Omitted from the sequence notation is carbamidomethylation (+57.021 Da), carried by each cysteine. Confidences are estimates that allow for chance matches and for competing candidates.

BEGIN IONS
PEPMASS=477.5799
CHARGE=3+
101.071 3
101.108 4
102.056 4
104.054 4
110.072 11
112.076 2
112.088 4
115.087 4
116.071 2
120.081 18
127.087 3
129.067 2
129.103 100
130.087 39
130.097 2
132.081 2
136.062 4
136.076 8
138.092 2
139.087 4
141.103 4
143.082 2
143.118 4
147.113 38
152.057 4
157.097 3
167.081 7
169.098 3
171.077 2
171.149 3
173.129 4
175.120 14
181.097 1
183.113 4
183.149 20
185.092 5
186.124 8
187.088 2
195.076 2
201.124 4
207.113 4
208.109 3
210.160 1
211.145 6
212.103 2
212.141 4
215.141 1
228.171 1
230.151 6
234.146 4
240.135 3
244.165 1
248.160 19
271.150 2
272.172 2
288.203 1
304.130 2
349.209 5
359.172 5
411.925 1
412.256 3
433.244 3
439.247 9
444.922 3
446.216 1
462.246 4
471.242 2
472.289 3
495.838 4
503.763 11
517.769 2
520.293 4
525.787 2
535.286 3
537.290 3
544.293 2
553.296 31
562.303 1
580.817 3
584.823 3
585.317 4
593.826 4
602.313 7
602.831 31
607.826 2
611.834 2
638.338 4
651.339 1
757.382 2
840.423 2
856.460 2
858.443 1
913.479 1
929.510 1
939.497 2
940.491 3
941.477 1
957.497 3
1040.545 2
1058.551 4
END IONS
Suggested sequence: KVVT[Phospho]RETSTTTK 90%; else KVVTRET[Phospho]STTTK 5%
The doubt is over which residue is modified.
Modifications: phosphorylation on T4
Elemental formula: C56H104N17O24P
Precursor error: +0.1 ppm
From protein: Orotidine 5'-phosphate decarboxylase (pyr-4, P05035)
Protein positions: 190-201
Organism: Neurospora crassa
Precursor neutral mass: 1429.718 Da
Stretches of unproven order: K1-V2, V3-T4, R5-E6, S8-T9
Peak identities (best match): a1 (101.108); imm. E (102.056); imm. R-NH3 (112.088); y2-NH3++ (116.071); y1-H2O (129.103); y1-NH3 (130.087); y1 (147.113); b2-H2O (210.160); b2-NH3 (211.145); b2 (228.171); y2-H2O (230.151); y2 (248.160); y3 (349.209); precursor-H3PO4+++ (444.922); y8++ (462.246); y9-H3PO4++ (503.763); y5 (537.290); y10-H3PO4++ (553.296); b11-H3PO4++ (593.826); y11-H3PO4++ (602.831); y6 (638.338)

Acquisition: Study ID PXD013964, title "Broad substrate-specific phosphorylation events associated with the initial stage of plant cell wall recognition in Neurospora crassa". Biological source: Neurospora crassa. The protein sample was treated with trypsin for digestion. MS/MS acquired on Q Exactive.